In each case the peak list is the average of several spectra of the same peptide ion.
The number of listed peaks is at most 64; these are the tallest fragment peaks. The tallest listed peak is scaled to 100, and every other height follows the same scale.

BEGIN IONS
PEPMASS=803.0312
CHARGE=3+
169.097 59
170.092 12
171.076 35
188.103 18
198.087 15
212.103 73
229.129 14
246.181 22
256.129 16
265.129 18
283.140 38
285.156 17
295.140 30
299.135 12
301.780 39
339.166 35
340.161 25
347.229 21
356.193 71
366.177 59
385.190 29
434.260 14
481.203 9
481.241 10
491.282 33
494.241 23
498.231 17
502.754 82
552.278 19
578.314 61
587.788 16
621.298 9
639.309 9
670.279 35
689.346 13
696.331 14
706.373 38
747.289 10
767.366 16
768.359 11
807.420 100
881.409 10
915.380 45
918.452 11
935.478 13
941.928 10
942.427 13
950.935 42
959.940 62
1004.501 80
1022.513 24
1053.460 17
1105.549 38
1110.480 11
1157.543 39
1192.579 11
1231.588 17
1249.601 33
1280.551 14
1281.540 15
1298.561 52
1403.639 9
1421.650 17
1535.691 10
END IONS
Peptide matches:
#1 APNTPASGANGDGSM[Carbamidomethyl]SQTQSGSTVK [fairly high, 95%]
Share of listed intensity explained: 51%
Annotated peaks: y2 (246.181), y3 (347.229), y4 (434.260), y5 (491.282), y6 (578.314), y7 (706.373), y8 (807.420), y9 (935.478), y10 (1022.513), b2 (169.097), b3 (283.140), b5 (481.241), b6 (552.278), b7 (639.309), b8 (696.331), b9 (767.366), b10 (881.409), b12 (1053.460), b13 (1110.480), y7-NH3 (689.346), y9-NH3 (918.452), y10-H2O (1004.501), y10-H2O++ (502.754), b3-H2O (265.129), b4-H2O (366.177), b7-H2O (621.298), internal-PN (212.103), internal-PAS (256.129), internal-PASGAN (498.231), b9 M+1 (768.359)

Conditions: Biological source: Escherichia coli. The method of fragmentation was HCD.